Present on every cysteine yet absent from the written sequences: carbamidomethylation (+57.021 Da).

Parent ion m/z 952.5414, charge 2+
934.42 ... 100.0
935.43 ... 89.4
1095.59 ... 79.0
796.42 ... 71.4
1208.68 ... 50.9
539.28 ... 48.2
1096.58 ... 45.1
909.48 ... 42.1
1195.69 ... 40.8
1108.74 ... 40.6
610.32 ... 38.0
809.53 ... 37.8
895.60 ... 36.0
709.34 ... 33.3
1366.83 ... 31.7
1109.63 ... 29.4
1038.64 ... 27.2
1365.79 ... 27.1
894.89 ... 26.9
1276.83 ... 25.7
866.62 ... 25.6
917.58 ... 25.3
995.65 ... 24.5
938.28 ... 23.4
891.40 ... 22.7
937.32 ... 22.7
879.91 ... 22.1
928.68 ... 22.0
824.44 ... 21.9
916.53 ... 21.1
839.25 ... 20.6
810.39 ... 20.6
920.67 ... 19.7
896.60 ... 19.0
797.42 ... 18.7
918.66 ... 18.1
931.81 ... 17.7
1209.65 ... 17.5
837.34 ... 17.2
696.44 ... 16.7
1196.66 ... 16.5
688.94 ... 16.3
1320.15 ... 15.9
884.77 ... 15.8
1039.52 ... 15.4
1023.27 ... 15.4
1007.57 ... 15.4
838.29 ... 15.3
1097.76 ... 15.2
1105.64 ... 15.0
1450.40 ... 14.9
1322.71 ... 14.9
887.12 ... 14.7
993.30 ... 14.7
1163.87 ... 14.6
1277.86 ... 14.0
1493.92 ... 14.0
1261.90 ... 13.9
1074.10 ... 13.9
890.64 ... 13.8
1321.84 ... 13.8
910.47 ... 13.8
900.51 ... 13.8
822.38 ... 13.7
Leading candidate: DLILQIIGEISVAGATYK (confident, 99%)
Formula: C87H146N20O27
Calculated monoisotopic mass: 1903.0666 Da
Bonds covered: 10 of 17
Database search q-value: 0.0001
Protein match: Aconitase/3-isopropylmalate dehydratase large subunit alpha/beta/alpha domain-containing protein (CHLRE_01g004500v5, A8JG03)
Location: 232-249
Species: Chlamydomonas reinhardtii
Precursor neutral mass: 1903.068 Da
Residues whose order the peaks leave open: D1-Q5, G14-A15, T16-K18
Ion assignments:
934.42 ... 100.0 [unassigned]
935.43 ... 89.4 [unassigned]
1095.59 ... 79.0 [y11]
796.42 ... 71.4 [y8]
1208.68 ... 50.9 [y12]
539.28 ... 48.2 [y5]
1096.58 ... 45.1 [y11 13C]
909.48 ... 42.1 [y9]
1195.69 ... 40.8 [b11]
1108.74 ... 40.6 [b10]
610.32 ... 38.0 [y6]
809.53 ... 37.8 [b7]
895.60 ... 36.0 [unassigned]
709.34 ... 33.3 [y7]
1366.83 ... 31.7 [unassigned]
1109.63 ... 29.4 [b10 13C]
1038.64 ... 27.2 [y10]
1365.79 ... 27.1 [b13]
894.89 ... 26.9 [unassigned]
1276.83 ... 25.7 [b12-H2O]
866.62 ... 25.6 [b8]
917.58 ... 25.3 [unassigned]
995.65 ... 24.5 [b9]
938.28 ... 23.4 [unassigned]
891.40 ... 22.7 [unassigned]
937.32 ... 22.7 [unassigned]
879.91 ... 22.1 [unassigned]
928.68 ... 22.0 [unassigned]
824.44 ... 21.9 [unassigned]
916.53 ... 21.1 [unassigned]
839.25 ... 20.6 [unassigned]
810.39 ... 20.6 [b7 13C]
920.67 ... 19.7 [unassigned]
896.60 ... 19.0 [unassigned]
797.42 ... 18.7 [y8 13C]
918.66 ... 18.1 [unassigned]
931.81 ... 17.7 [unassigned]
1209.65 ... 17.5 [y12 13C]
837.34 ... 17.2 [unassigned]
696.44 ... 16.7 [b6]
1196.66 ... 16.5 [b11 13C]
688.94 ... 16.3 [unassigned]
1320.15 ... 15.9 [unassigned]
884.77 ... 15.8 [unassigned]
1039.52 ... 15.4 [y10 13C]
1023.27 ... 15.4 [unassigned]
1007.57 ... 15.4 [unassigned]
838.29 ... 15.3 [unassigned]
1097.76 ... 15.2 [unassigned]
1105.64 ... 15.0 [unassigned]
1450.40 ... 14.9 [unassigned]
1322.71 ... 14.9 [unassigned]
887.12 ... 14.7 [unassigned]
993.30 ... 14.7 [unassigned]
1163.87 ... 14.6 [unassigned]
1277.86 ... 14.0 [b12-H2O 13C]
1493.92 ... 14.0 [b15]
1261.90 ... 13.9 [unassigned]
1074.10 ... 13.9 [unassigned]
890.64 ... 13.8 [unassigned]
1321.84 ... 13.8 [y13]
910.47 ... 13.8 [y9 13C]
900.51 ... 13.8 [unassigned]
822.38 ... 13.7 [unassigned]

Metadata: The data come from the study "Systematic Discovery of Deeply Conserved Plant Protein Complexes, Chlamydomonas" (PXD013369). The biological source of the sample is Chlamydomonas reinhardtii. Native lysis (liquid N2 grinding, freeze-thaw, NP40 buffer, sonication) or CelLytic PN nuclear extraction; SEC (BioSep-SEC-s4000) or mixed-bed ion exchange (PolyWAX-PolyWAX-PolyCAT); trypsin digestion (SP3 or in solution); C18 desalting; 75 min topspeed CID LC-MS/MS on Orbitrap Fusion or Fusion Lumos. Sample details: run type: fraction series; material: whole cells; fraction: 50. Digestion of the proteins employed trypsin. Ions fragmented via CID. MS2 resolution: low (0.5 m/z tolerance).